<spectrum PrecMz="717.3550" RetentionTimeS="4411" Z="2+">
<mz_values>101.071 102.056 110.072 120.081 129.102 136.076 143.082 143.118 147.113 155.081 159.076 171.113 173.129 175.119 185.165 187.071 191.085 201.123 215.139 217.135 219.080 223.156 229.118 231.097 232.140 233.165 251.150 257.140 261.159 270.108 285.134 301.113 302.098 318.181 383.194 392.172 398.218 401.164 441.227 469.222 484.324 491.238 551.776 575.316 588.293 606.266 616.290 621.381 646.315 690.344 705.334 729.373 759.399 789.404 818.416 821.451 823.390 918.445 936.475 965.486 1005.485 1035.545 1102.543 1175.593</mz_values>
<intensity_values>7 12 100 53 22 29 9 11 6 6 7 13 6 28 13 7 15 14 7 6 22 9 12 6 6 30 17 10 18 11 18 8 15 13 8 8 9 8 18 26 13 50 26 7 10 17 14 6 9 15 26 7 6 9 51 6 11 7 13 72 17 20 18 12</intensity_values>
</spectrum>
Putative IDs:
#1 SMLHFLVDVGC[Carbamidomethyl]R (confidence 0.99)
Modified residues: carbamidomethylation on C11
Chemical formula: C62H100N18O17S2
Precursor error: -0.1 ppm
Share of listed intensity explained: 62%
Bond coverage: 9 of 11
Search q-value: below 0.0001
Protein match: Carbamoyl phosphate synthase small chain (carA, Q1D6L7)
Taxon: Myxococcus xanthus
Neutral mass: 1432.695 Da
Residues the ladder does not order: S1-M2, G10-C11
Fragment ions:
* 110.072 = immonium H
* 120.081 = immonium F
* 175.119 = y1
* 191.085 = a2
* 219.080 = b2
* 223.156 = int(LH-CO)
* 233.165 = int(FL-CO)
* 251.150 = int(LH)
* 257.140 = int(HF-CO)
* 261.159 = int(FL)
* 285.134 = int(HF)
* 392.172 = y3
* 398.218 = int(LHF)
* 441.227 = a4
* 469.222 = b4
* 491.238 = y4
* 551.776 = y9^2
* 588.293 = a5
* 606.266 = y5
* 616.290 = b5
* 705.334 = y6
* 729.373 = b6
* 818.416 = y7
* 965.486 = y8
* 1102.543 = y9

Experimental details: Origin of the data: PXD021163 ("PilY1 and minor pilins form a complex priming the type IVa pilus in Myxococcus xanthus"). Taxon: Myxococcus xanthus DK 1622. Sample details: strain: DK1622 derivative. Proteins were proteolysed with trypsin. The spectra were recorded on Q Exactive.